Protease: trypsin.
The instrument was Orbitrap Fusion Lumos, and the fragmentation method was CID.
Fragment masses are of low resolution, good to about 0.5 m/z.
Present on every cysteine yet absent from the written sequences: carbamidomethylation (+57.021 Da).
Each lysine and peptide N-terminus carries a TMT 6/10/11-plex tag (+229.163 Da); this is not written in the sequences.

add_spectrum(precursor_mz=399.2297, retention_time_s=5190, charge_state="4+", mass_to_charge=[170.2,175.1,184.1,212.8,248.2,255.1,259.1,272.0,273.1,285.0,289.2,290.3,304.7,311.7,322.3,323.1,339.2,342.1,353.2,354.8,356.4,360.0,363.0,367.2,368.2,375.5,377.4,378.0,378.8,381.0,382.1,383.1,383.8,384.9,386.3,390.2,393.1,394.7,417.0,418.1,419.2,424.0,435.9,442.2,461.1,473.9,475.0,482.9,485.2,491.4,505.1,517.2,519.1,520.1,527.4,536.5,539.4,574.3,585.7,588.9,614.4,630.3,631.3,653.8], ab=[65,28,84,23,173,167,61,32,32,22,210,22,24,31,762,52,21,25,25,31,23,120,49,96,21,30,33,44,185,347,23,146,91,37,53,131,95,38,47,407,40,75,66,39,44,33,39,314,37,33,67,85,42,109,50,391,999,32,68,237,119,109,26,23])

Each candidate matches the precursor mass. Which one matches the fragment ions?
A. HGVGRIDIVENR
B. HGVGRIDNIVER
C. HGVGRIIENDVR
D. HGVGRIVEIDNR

A fits best. b and y ions matched in the spectrum: 23 for A, 17 for B, 11 for C and 19 for D.

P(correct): 99%
Explained peaks:
539.4  b8^2
322.3  b7^3
418.1  y3
536.5  y9^2
482.9  b7^2
588.9  b9^2
289.2  y2
360.0  b8^3 or b5-H2O^2
614.4  y11^2
630.3  y5
367.2  b1
393.1  b9^3
517.2  y4
184.1  b1^2
419.2  y3+i
175.1  y1
631.3  y5+i
368.2  b1+i